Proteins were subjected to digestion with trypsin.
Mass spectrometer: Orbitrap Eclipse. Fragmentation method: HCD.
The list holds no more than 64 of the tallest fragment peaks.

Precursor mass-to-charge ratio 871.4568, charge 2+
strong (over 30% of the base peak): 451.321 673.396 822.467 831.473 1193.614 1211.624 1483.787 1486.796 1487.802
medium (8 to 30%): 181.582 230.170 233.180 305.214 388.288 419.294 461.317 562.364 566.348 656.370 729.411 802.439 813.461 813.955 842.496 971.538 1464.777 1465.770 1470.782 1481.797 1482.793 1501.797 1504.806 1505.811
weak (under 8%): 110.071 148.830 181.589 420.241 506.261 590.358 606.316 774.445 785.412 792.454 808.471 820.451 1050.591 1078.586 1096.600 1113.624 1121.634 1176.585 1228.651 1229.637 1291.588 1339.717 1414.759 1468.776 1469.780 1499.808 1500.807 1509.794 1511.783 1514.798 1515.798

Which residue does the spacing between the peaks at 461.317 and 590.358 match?
Peak-to-peak difference 129.041; matches glutamate (E), residue mass 129.043.

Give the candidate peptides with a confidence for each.
(tmtpro)-RET(ph)ELYDK(tmtpro)
Posterior probability: 99%

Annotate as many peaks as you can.
parent-H3PO4^2	822.467
b7-H3PO4	1193.614
b3-H3PO4	673.396
y1	451.321
intact tag	305.214
b4-H3PO4	802.439
b1	461.317
a2	562.364
y5	971.538
y4	842.496
y2	566.348
y3	729.411
b2	590.358
b6-H3PO4	1078.586
b7	1291.588

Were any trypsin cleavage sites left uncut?
Cleavage was missed after R1, for a total of 1.

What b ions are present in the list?
b1, b2 and b7.

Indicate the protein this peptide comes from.
Protein CINCH (PF3D7_0407800, Q9U0K8), residues 643 to 650.